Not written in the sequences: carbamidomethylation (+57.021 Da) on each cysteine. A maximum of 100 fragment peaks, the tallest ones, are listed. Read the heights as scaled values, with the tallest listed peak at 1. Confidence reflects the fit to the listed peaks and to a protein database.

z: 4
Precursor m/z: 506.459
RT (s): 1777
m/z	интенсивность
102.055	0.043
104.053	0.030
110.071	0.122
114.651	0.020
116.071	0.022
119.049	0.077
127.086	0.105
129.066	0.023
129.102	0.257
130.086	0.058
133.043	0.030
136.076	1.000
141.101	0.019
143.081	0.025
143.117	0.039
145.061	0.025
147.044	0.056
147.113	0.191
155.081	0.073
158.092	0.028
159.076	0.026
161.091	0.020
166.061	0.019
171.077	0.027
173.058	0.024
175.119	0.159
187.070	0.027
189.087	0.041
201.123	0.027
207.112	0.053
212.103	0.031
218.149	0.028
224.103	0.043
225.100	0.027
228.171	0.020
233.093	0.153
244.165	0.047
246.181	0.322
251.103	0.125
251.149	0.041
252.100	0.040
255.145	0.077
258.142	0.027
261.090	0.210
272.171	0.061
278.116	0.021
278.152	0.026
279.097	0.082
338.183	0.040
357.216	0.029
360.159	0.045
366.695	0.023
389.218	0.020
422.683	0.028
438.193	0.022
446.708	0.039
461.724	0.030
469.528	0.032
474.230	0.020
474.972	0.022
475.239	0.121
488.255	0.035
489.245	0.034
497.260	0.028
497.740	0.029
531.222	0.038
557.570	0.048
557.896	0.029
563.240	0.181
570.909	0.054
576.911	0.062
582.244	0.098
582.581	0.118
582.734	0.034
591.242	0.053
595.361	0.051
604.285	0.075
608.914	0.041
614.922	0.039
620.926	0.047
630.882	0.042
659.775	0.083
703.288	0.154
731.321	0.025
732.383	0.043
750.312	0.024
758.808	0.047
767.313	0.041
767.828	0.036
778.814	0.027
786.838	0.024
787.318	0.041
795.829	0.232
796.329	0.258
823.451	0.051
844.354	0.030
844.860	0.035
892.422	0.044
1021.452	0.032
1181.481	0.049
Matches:
1. YDGPGQSHCECKEHYR (0.99)
Mods: only the fixed ones | Chemical formula: C83H119N27O29S2 | Theoretical neutral mass: 2021.8108 Da | Intensity explained: 58% | Backbone bonds with an ion: 14 of 15 | Protein: Stabilin-2 (Stab2, Q8R4U0) | Location: 305-320 | Measured neutral mass: 2021.807 Da | Residues whose order the peaks leave open: Y1-D2
Interpreted peaks: 102.06 [immonium E]; 110.07 [immonium H]; 127.09 [internal GP-CO]; 133.04 [immonium C(cam)]; 136.08 [immonium Y]; 155.08 [internal GP]; 158.09 [y1-NH3]; 175.12 [y1]; 212.10 [internal GPG]; 225.10 [internal SH]; 251.10 [a2]; 258.14 [internal KE]; 261.09 [b2-H2O]; 279.10 [b2]; 338.18 [y2]; 366.70 [y5++]; 422.68 [y13++++]; 438.19 [y6-NH3++]; 446.71 [y6++]; 475.24 [y3]; 563.24 [y13+++]; 582.24 [y14+++]; 582.58 [y14+++ iso1]; 582.73 [y8-NH3++]; 591.24 [y8++]; 604.29 [y4]; 659.78 [y9++]; 703.29 [y10++]; 732.38 [y5]; 758.81 [y11-NH3++]; 767.31 [y11++]; 786.84 [y12-H2O++]; 787.32 [y12-NH3++]; 795.83 [y12++]; 796.33 [y12++ iso1]; 844.35 [y13++]; 844.86 [y13++ iso1]; 892.42 [y6]; 1021.45 [y7]; 1181.48 [y8]

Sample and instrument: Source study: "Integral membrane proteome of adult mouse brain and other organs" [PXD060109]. The biological material was derived from Mus musculus. Recorded for this sample: genotype: wild type; material: spleen; extract: integral membrane fraction (carbonate-extracted); time: adult. Proteins were subjected to digestion with trypsin.